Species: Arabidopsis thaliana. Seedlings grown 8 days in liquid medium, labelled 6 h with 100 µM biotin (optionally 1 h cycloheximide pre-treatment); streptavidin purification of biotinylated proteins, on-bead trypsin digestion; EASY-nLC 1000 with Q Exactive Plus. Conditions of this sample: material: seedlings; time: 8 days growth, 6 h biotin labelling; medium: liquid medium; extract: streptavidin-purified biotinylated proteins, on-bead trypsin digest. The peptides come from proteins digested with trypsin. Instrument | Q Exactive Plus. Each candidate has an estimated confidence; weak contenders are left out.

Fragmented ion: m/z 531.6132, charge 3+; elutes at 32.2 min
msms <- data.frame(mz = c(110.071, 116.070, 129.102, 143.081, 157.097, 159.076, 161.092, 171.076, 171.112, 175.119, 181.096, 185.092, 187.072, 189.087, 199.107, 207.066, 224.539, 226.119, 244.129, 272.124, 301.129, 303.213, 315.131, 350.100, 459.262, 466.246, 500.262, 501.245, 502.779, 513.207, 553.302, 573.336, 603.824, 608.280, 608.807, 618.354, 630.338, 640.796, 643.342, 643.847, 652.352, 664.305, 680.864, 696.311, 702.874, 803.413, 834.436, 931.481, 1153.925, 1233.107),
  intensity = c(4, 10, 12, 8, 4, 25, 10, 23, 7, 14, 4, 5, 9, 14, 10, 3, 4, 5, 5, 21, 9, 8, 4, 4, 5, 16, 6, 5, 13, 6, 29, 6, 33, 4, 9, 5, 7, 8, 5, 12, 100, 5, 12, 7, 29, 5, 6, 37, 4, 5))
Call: STTPTTSTSRPVTTR (confidence 99%)
Chemical formula: C64H113N21O26 | Calculated monoisotopic mass: 1591.8166 Da | Mass error: +0.8 ppm | Cleavages seen: 9 of 14 | From protein: Flocculation FLO11-like protein (AXX17_At3g08590, A0A384L0R7) | Residues: 166-180 | Protein's organism: Arabidopsis thaliana | Measured neutral mass: 1591.818 Da
Fragment annotation: 161.092 (a2), 171.076 (b2-H2O), 171.112 (int. TP-CO), 175.119 (y1), 181.096 (int. TP-H2O), 189.087 (b2), 199.107 (int. TP), 272.124 (b3-H2O), 459.262 (y8²⁺), 502.779 (y9²⁺), 553.302 (y10²⁺), 573.336 (y5), 603.824 (y11²⁺), 608.807 (b12²⁺), 643.342 (y12-H2O²⁺), 652.352 (y12²⁺), 702.874 (y13²⁺)
Likely interfering peptide: DAQDSM[Oxidation]PSESVEKR, charge 3, m/z 532.24; its peaks: 187.072 (b2), 303.213 (y2), 315.131 (b3), 618.354 (y5), 834.436 (y7), 931.481 (y8)